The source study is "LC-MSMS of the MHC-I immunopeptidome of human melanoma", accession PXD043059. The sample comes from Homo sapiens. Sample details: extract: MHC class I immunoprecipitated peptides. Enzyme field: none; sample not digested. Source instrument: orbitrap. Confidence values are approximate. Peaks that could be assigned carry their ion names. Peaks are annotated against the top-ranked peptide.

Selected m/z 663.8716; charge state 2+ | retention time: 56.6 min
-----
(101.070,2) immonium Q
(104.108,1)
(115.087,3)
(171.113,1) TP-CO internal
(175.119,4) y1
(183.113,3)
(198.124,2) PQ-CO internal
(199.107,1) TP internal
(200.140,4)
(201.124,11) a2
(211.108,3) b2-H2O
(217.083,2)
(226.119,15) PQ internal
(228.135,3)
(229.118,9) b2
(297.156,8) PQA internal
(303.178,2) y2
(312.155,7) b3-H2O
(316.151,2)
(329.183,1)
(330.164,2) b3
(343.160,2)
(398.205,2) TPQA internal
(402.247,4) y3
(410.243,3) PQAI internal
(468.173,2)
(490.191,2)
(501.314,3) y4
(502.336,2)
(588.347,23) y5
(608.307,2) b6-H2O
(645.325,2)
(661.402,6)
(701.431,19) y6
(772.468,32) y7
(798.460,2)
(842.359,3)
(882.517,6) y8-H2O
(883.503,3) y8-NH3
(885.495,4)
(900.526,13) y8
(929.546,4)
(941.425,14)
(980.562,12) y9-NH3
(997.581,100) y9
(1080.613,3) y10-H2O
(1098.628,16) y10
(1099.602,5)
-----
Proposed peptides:
1. EVTPQAISVVQR (firm)
Mods: none; Molecular formula: C57H99N17O19; Calculated mass: 1325.7303 Da; Error: -1.3 ppm; Explained intensity: 82%; Neutral mass: 1325.729 Da; Residues the ladder does not order: E1-V2
Probable second peptide in the scan: NIDVSHPIIYR [z=2] - b2 228.135, b3 343.160, y5 661.402, y6 798.460, y7 885.495